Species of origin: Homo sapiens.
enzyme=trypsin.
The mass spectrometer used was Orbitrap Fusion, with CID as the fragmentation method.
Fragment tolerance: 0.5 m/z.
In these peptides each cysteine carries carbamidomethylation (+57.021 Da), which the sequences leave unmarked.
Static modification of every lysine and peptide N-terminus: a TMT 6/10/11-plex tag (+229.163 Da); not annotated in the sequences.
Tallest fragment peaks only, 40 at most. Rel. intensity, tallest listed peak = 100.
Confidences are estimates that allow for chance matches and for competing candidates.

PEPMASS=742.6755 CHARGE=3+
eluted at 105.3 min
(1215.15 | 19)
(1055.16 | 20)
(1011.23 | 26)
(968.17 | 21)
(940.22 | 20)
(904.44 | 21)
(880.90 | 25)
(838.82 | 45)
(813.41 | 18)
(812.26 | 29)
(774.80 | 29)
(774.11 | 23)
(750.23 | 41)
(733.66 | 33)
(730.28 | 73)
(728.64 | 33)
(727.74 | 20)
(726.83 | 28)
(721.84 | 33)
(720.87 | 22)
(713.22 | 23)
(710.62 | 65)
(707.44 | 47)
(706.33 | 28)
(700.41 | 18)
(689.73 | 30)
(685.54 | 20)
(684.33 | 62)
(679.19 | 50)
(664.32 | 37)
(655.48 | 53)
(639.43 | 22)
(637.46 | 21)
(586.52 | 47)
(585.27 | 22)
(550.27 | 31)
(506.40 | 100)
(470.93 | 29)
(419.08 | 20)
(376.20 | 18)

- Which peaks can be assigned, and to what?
  419.08: y(3), 550.27: y(4), 679.19: y(5), 750.23: y(6), 968.17: y(8), 1055.16: y(9), 1215.15: y(10), 707.44: y(12)²⁺, 585.27: b(3), 684.33: b(4), 940.22: b(6), 470.93: b(6)²⁺, 586.52: b(8)²⁺, 774.80: b(12)²⁺, 838.82: b(13)²⁺, 904.44: b(14)²⁺, 664.32: b(10)-H2O²⁺, 812.26: b(5) or y(14)-H2O²⁺

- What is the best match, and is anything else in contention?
  QNLVQQACSSMAEMDER - 99%

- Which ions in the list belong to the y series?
  y3, y4, y5, y6, y8, y9, y10 and y12.